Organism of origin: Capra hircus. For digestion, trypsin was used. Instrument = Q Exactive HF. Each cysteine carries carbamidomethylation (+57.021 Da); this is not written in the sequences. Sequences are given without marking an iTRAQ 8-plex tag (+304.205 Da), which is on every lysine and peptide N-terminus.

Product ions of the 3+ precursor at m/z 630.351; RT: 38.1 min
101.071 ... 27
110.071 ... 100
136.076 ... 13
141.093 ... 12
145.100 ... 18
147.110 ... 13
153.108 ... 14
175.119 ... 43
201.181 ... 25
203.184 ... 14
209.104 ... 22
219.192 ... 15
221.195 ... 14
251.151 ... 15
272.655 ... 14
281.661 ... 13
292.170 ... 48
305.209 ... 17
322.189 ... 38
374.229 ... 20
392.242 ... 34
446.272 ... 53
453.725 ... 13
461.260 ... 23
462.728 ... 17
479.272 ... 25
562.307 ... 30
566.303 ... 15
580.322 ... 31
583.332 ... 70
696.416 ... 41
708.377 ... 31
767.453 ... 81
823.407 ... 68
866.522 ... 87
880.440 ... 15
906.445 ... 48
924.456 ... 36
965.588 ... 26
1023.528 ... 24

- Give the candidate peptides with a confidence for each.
  SSTQDTVVALHALSR, probability 99%

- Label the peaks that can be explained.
  immonium Q 101.07 | immonium H 110.07 | y1 175.12 | int HA 209.10 | int LH 251.15 | y5 2+ 292.17 | int ALH 322.19 | b1 392.24 | y4 446.27 | b2-H2O 461.26 | b2 479.27 | b3-H2O 562.31 | y5-NH3 566.30 | b3 580.32 | y5 583.33 | y6 696.42 | b4 708.38 | y7 767.45 | b5 823.41 | y8 866.52 | b6-H2O 906.45 | b6 924.46 | y9 965.59 | b7 1023.53

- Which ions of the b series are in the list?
  b1, b2, b3, b4, b5, b6 and b7.

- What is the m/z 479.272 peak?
  That's b2 at m/z 479.272, in other words the first 2 residues (SS), charge 1+.

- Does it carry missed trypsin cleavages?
  There are none.

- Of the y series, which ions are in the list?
  y1, y4, y5, y6, y7, y8 and y9.